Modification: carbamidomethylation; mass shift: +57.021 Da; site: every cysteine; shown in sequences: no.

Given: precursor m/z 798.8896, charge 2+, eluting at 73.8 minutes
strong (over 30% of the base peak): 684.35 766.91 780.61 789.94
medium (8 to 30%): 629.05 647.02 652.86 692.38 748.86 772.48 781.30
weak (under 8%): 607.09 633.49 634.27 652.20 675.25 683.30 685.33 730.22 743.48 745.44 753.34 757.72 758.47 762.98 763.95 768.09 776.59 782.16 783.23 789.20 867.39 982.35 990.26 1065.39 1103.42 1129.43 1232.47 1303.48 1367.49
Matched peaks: 607.09 = y5, 867.39 = y7 +FI, 982.35 = y8 +D, 1129.43 = y9 +M(ox), 1367.49 = y11 +TH, 684.35 = y11(2+), 748.86 = y12(2+) +Q, 730.22 = b6, 990.26 = b8 +FI, 1103.42 = b9 +I, 1232.47 = b10 +E, 1303.48 = b11 +A, 789.94 = precursor-H2O(2+)
Proposed peptide: TQTHM(ox)DFIIEAFK
Est. probability: 0.99
Molecular formula: C72H109N17O22S
Precursor mass error: -0.5 ppm
Explained intensity: 28%
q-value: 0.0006
Taxon: Escherichia coli
Precursor neutral mass: 1595.765 Da
Cleavage: one end was not made by the enzyme
Residues the ladder does not order: T3-H4, F7-I8, F12-K13

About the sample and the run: The sample material stems from Escherichia coli. Sample details: method: C18 nanoLC, Orbitrap Fusion Lumos, positive mode, DDA CID. Digested with trypsin. Tandem mass spectra were obtained by CID. Fragment masses are of low resolution, good to about 0.5 m/z.